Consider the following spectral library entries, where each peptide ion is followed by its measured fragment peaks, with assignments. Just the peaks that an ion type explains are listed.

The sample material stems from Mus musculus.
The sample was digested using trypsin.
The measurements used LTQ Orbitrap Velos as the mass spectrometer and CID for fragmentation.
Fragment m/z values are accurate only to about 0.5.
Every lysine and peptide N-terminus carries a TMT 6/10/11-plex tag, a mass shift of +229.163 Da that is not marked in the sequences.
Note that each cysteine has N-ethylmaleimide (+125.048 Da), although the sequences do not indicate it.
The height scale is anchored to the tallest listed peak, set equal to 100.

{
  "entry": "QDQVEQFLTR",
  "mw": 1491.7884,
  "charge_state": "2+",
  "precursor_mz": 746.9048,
  "ions": [[330.26, 13, "a1+"], [358.17, 27, "b1+"], [473.26, 98, "b2+"], [474.13, 6, "b2+ M+1"], [536.34, 7, "y4+"], [601.32, 29, "b3+"], [602.33, 6, "b3+ M+1"], [646.35, 6, "y5-H2O+"], [647.38, 10, "y5-NH3+"], [664.37, 42, "y5+"], [665.36, 5, "y5+ M+1"], [672.37, 7, "a4+"], [700.43, 37, "b4+"], [701.27, 9, "b4+ M+1"], [738.25, 54, "precursor-H2O++"], [793.47, 16, "y6+"], [829.50, 55, "b5+"], [892.43, 17, "y7+"], [893.46, 6, "y7+ M+1"], [957.48, 42, "b6+"], [1002.52, 28, "y8-H2O+"], [1020.52, 100, "y8+"], [1021.47, 10, "y8+ M+1"], [1076.57, 5, "a7+"], [1104.49, 34, "b7+"], [1135.55, 46, "y9+"], [1217.53, 31, "b8+"], [1218.54, 7, "b8+ M+1"], [1300.59, 12, "b9-H2O+"], [1318.66, 19, "b9+"]]
}
Probability correct: 99%

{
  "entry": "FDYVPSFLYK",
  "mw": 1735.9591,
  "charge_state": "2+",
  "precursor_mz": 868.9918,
  "ions": [[376.24, 19, "y1+"], [377.18, 12, "b1+"], [492.28, 50, "b2+"], [493.32, 19, "b2+ M+1"], [539.32, 17, "y2+"], [627.28, 17, "a3+"], [652.46, 10, "y3+"], [655.35, 47, "b3+"], [726.45, 12, "a4+"], [754.41, 68, "b4+"], [851.50, 10, "b5+"], [920.44, 9, "b6-H2O+"], [983.55, 100, "y6+"], [1082.66, 16, "y7+"], [1198.63, 9, "b8+"], [1245.61, 22, "y8+"], [1361.63, 23, "b9+"], [1362.63, 13, "b9+ M+1"]]
}
Probability correct: 99%

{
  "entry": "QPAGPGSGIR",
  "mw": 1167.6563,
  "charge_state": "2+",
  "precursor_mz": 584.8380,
  "ions": [[330.25, 17, "a1+"], [358.21, 42, "b1+"], [432.26, 2, "y4+"], [526.32, 7, "b3+"], [568.34, 2, "y6-H2O+"], [576.06, 20, "precursor-H2O++"], [643.40, 5, "y7+"], [714.39, 3, "y8+"], [737.41, 2, "b6+"], [811.44, 100, "y9+"], [812.50, 7, "y9+ M+1"], [824.38, 3, "b7+"], [881.43, 7, "b8+"], [994.46, 7, "b9+"]]
}
Probability correct: 99%

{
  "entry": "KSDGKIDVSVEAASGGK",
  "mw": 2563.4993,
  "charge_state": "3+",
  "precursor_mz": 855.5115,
  "ions": [[395.34, 4, "b3++"], [433.40, 3, "y2+"], [490.28, 7, "y3+"], [577.35, 12, "y4+"], [587.39, 4, "b1+"], [602.49, 5, "b5++"], [648.38, 11, "y5+"], [659.04, 5, "b6++"], [716.52, 100, "b7++"], [719.46, 12, "y6+"], [720.46, 3, "y6+ M+1"], [766.06, 12, "b8++"], [789.46, 28, "b3+"], [790.43, 6, "b3+ M+1"], [800.56, 9, "b9-H2O++"], [809.54, 12, "b9++"], [830.39, 5, "y7-H2O+"], [848.48, 5, "y7+"], [849.58, 3, "y7+ M+1"], [888.61, 43, "y14++"], [923.59, 28, "b11++"], [947.48, 5, "y8+"], [959.10, 22, "b12++"], [980.56, 2, "y16-H2O++"], [989.71, 5, "y16++"], [994.66, 18, "b13++"], [1034.53, 9, "y9+"], [1035.49, 3, "y9+ M+1"], [1038.17, 7, "b14++"], [1057.59, 3, "b15-H2O++"], [1066.53, 3, "b15++"], [1095.20, 4, "b16++"], [1133.59, 35, "y10+"], [1134.61, 10, "y10+ M+1"], [1248.61, 4, "y11+"], [1775.91, 2, "y14+"]]
}
Probability correct: 99%